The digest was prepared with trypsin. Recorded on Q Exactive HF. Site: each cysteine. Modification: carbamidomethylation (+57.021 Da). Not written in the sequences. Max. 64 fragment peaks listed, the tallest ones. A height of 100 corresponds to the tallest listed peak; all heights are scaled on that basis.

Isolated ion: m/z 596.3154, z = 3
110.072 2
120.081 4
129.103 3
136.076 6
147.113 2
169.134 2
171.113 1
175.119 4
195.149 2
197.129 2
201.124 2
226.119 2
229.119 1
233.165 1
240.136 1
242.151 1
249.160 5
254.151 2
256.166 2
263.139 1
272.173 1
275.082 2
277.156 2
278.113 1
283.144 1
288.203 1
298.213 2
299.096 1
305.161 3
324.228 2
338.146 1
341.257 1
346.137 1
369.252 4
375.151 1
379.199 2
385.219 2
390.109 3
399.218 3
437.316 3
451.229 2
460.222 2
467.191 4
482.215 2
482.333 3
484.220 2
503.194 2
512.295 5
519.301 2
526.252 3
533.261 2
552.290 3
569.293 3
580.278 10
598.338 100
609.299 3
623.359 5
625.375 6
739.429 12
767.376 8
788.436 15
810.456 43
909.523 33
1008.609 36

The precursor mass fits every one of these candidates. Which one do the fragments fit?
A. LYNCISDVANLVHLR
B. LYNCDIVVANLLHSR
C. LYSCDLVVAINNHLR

The answer is B, LYNCDIVVANLLHSR. Ion matches (b and y): 3 for A, 9 for B and 3 for C.

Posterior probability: 99%
Assigned peaks:
H immonium: 110.072
Y immonium: 136.076
internal VA: 171.113
y1: 175.119
internal DI-CO: 201.124
internal DI: 229.119
a2: 249.160
internal NC: 275.082
b2: 277.156
internal YN: 278.113
internal NCD: 390.109
y3: 399.218
internal NCDI: 503.194
y4: 512.295
y5: 625.375
y6: 739.429
y7: 810.456
y8: 909.523
y9: 1008.609